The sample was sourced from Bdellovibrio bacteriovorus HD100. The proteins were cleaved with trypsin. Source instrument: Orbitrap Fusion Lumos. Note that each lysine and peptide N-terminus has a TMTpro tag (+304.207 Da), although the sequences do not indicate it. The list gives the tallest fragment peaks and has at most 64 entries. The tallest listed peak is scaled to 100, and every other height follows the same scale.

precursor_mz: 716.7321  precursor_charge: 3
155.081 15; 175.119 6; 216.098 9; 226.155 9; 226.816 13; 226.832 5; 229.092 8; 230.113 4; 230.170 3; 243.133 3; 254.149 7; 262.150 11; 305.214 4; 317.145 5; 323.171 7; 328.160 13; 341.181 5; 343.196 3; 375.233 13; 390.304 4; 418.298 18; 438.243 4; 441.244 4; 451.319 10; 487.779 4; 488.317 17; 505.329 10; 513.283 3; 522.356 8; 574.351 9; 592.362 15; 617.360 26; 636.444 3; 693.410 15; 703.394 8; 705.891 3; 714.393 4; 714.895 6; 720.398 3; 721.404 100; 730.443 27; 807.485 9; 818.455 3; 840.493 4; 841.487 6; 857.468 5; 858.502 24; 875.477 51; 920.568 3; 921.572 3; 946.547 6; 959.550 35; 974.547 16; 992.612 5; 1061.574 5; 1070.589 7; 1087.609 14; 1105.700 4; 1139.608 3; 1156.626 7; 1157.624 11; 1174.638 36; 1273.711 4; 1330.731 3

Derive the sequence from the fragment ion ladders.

Charge 3+ and m/z 716.7321 put the neutral mass of the precursor at 2147.174 Da.

We read the y series from the C-terminus, starting from water plus a proton (19.018):
y1 175.119: +156.101 = R
y2 262.150: +87.031 = S
y3 375.233: +113.083 = L/I
y4 488.317: +113.084 = L/I
y5 617.360: +129.043 = E
y6 730.443: +113.083 = L/I
y7 858.502: +128.059 = Q
y8 959.550: +101.048 = T
y9 1087.609: +128.059 = Q
y10 1174.638: +87.029 = S
y11 1273.711: +99.073 = V
y12 1330.731: +57.020 = G
From the last y ion up to MH+: 817.45 = a stretch of undetermined residues

b series read N-terminus first; origin at a proton (1.007):
b1 418.298: +417.291 = L/I with the terminal +304.21
b2 505.329: +87.031 = S
b3 592.362: +87.033 = S
b4 721.404: +129.042 = E
b5 818.455: +97.051 = P
b6 875.477: +57.022 = G
b7 974.547: +99.070 = V
b8 1061.574: +87.027 = S

The matched peptide is LSSEPGVSQTQLEILSR, calculated mass 2147.176 Da. The mass differences alone cannot distinguish L from I.

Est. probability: 0.99
Marked peaks:
ion	m/z
y1	175.12
y2	262.15
y3	375.23
y4	488.32
y5	617.36
y6	730.44
y7	858.50
y8	959.55
y9	1087.61
y10	1174.64
y11	1273.71
y12	1330.73
y13^2	714.39
b1	418.30
b2	505.33
b3	592.36
b4	721.40
b5	818.46
b6	875.48
b7	974.55
b8	1061.57
y7-H2O	840.49
y9-NH3	1070.59
y10-H2O	1156.63
b3-H2O	574.35
b4-H2O	703.39
b6-H2O	857.47
a1	390.30
a4	693.41
a7	946.55
internal PG	155.08
internal SQ	216.10
internal QT	230.11
internal LE	243.13
internal PGV	254.15
internal SQT	317.15
internal PGVS	341.18
internal TQL	343.20
intact tag	305.21
y13^2+i	714.90